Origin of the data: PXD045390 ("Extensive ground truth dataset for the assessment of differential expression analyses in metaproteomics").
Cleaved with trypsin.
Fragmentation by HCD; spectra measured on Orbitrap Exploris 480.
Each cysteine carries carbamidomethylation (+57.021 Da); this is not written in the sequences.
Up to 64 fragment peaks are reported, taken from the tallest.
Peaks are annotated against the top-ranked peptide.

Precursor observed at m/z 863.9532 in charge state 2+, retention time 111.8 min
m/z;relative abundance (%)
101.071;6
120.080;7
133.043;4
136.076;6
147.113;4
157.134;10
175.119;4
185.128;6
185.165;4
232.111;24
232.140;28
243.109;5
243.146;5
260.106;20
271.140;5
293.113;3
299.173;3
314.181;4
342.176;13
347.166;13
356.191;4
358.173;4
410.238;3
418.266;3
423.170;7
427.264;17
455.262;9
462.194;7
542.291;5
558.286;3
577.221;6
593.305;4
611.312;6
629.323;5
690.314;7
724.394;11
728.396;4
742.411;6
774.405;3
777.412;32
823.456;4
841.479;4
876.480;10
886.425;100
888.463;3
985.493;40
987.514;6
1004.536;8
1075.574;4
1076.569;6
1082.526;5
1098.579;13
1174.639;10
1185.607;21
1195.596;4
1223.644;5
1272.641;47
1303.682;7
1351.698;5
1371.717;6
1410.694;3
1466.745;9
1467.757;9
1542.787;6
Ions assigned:
a2: 157.134
y1: 175.119
b2: 185.128
y2: 232.140
int GGGV: 271.140
b4: 299.173
y3: 347.166
b5: 356.191
a6: 427.264
b6: 455.262
y4: 462.194
b7: 542.291
y5: 577.221
y11(2+): 593.305
b8-H2O: 611.312
b8: 629.323
y6: 690.314
b9-H2O: 724.394
b9: 742.411
b10-H2O: 823.456
b10: 841.479
y8: 886.425
y9: 985.493
y10: 1098.579
y11: 1185.607
y12: 1272.641
y13: 1371.717
y15-H2O: 1467.757
y16: 1542.787
Possible identities:
1. AIGGGVSSIVPVLDDN[Deamidated]GR, 99%
Mods: deamidation on N16
Formula: C73H123N21O27
Calculated mass: 1725.8897 Da
Error: +1.2 ppm
Cleavages seen: 14 of 17
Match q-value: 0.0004